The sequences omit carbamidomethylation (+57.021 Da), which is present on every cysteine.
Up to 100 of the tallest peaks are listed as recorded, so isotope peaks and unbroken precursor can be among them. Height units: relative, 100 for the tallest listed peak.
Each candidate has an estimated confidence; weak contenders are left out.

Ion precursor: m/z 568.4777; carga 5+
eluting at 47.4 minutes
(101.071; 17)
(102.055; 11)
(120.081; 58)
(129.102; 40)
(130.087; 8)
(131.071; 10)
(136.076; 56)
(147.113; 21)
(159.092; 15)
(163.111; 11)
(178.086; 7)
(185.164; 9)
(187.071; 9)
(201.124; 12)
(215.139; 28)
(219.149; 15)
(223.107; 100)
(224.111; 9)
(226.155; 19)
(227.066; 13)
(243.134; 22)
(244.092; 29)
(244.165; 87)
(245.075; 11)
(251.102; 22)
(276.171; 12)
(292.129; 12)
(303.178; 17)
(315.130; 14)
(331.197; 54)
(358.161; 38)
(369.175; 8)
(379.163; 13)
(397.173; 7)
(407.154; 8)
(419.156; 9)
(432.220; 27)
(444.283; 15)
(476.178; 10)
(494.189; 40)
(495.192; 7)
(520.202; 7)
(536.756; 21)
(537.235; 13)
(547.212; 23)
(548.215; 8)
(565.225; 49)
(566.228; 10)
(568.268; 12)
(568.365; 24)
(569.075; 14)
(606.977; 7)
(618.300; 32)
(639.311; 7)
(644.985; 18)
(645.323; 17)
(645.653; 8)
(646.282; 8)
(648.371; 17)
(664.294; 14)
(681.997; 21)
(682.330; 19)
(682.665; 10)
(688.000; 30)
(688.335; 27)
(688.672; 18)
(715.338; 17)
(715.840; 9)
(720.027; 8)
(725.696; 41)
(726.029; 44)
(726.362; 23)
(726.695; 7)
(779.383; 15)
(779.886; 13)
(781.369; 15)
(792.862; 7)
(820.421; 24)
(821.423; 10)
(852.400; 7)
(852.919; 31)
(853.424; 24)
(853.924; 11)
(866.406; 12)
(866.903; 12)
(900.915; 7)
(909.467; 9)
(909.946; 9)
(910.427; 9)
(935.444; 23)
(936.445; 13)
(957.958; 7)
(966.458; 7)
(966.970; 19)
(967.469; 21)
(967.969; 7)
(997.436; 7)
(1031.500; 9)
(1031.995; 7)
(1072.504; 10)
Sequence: SYQDAVLEDIFKKNDHDGDGFISPK - 99%
Mods: none; Mass error: +0.5 ppm; Explained intensity: 78%; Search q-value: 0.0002; Protein's organism: Homo sapiens
Assignments: [(223.107, "a(2)"), (244.165, "y(2)"), (120.081, "F immonium"), (136.076, "Y immonium"), (331.197, "y(3)"), (565.225, "b(5)"), (726.029, "y(19)+++ M+1"), (725.696, "y(19)+++"), (494.189, "b(4)"), (129.102, "y(1)-H2O"), (358.161, "internal-LED"), (852.919, "y(15)++"), (688.000, "y(18)+++"), (244.092, "internal-QD"), (215.139, "internal-LE-CO"), (688.335, "y(18)+++ M+1"), (820.421, "y(8)"), (853.424, "y(15)++ M+1"), (547.212, "b(5)-H2O"), (726.362, "y(19)+++ M+2"), (935.444, "y(9)"), (251.102, "b(2)"), (243.134, "internal-LE"), (536.756, "y(10)++"), (147.113, "y(1)"), (967.469, "y(17)++ M+1"), (966.970, "y(17)++"), (226.155, "y(2)-H2O"), (688.672, "y(18)+++ M+2"), (644.985, "y(17)+++"), (648.371, "y(6)"), (101.071, "Q immonium"), (645.323, "y(17)+++ M+1"), (715.338, "y(13)++"), (779.383, "y(14)++"), (444.283, "y(4)"), (664.294, "b(6)"), (315.130, "internal-QDA"), (227.066, "internal-ED-H2O"), (936.445, "y(9) M+1"), (779.886, "y(14)++ M+1"), (379.163, "b(3)"), (201.124, "internal-IS"), (292.129, "internal-YQ"), (276.171, "internal-FK"), (853.924, "y(15)++ M+2"), (245.075, "internal-ED"), (102.055, "E immonium"), (1072.504, "y(10)"), (476.178, "b(4)-H2O"), (566.228, "b(5) M+1"), (821.423, "y(8) M+1"), (224.111, "a(2) M+1"), (909.467, "y(16)++"), (1031.500, "y(18)++"), (715.840, "y(13)++ M+1"), (187.071, "internal-DA"), (645.653, "y(17)+++ M+2"), (407.154, "internal-YQD"), (548.215, "b(5)-H2O M+1"), (646.282, "b(6)-H2O"), (130.087, "y(1)-NH3"), (1031.995, "y(18)++ M+1"), (967.969, "y(17)++ M+2"), (726.695, "y(19)+++ M+3"), (495.192, "b(4) M+1")]

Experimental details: Taxon: Homo sapiens. Recorded for this sample: material: cultured cells incubated with human plasma; treatment: human plasma and biotin (TurboID proximity labeling); extract: streptavidin pull-down of biotinylated proteins. Proteolysis: trypsin. These are HCD spectra acquired on Q Exactive.